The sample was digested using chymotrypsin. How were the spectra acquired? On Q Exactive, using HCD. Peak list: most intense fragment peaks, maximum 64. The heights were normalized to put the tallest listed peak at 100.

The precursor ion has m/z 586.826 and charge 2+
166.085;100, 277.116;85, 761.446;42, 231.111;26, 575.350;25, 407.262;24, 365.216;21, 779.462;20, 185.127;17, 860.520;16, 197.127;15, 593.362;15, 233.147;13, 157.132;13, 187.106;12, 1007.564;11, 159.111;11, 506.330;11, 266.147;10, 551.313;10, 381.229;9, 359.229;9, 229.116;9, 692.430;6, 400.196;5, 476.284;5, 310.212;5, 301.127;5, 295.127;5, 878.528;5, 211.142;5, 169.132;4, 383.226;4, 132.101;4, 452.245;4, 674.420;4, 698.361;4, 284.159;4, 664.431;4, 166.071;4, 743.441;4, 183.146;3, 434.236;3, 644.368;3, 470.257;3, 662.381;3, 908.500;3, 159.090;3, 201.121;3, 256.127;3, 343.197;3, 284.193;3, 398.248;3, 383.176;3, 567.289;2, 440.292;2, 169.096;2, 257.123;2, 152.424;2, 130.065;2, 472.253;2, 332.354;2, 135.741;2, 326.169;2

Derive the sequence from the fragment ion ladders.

Taking the precursor at m/z 586.826 with its charge of 2+, we get a neutral mass of 1171.637 Da.

Take a proton (1.007) as the start and read the b series from the N-terminus:
b2 197.127: +196.120 = possibly P + V (order not shown)
b3 310.212: +113.085 = L/I
b4 407.262: +97.050 = P
b5 506.330: +99.068 = V
b6 593.362: +87.032 = S
b7 692.430: +99.068 = V
b8 779.462: +87.032 = S
b9 878.528: +99.066 = V
b10 1007.564: +129.036 = E
Beyond the last b ion, up to the whole peptide (MH+, less water): 147.07 = F

Result: <gap 196.120>LPVSVSVEF, incomplete where a mass is shown. I and L are not distinguished.

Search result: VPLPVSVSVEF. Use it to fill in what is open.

196.120 = VP (calculated 196.121)
The peptide's calculated mass is 1171.649 Da.

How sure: 0.98
Ion assignments:
- int. VS-CO, 159.111
- y1+, 166.085
- int. VS-H2O, 169.096
- a2+, 169.132
- int. PL-CO, 183.146
- int. VS, 187.106
- b2+, 197.127
- int. VE-CO, 201.121
- int. PL, 211.142
- int. VE, 229.116
- int. PVS-H2O, 266.147
- y2-H2O+, 277.116
- int. PVS, 284.159
- y2+, 295.127
- b3+, 310.212
- int. PVSV, 383.226
- b4+, 407.262
- int. PVSVS, 470.257
- b5+, 506.330
- b6-H2O+, 575.350
- b6+, 593.362
- a7+, 664.431
- b7-H2O+, 674.420
- b7+, 692.430
- b8-H2O+, 761.446
- b8+, 779.462
- b9-H2O+, 860.520
- b9+, 878.528
- b10+, 1007.564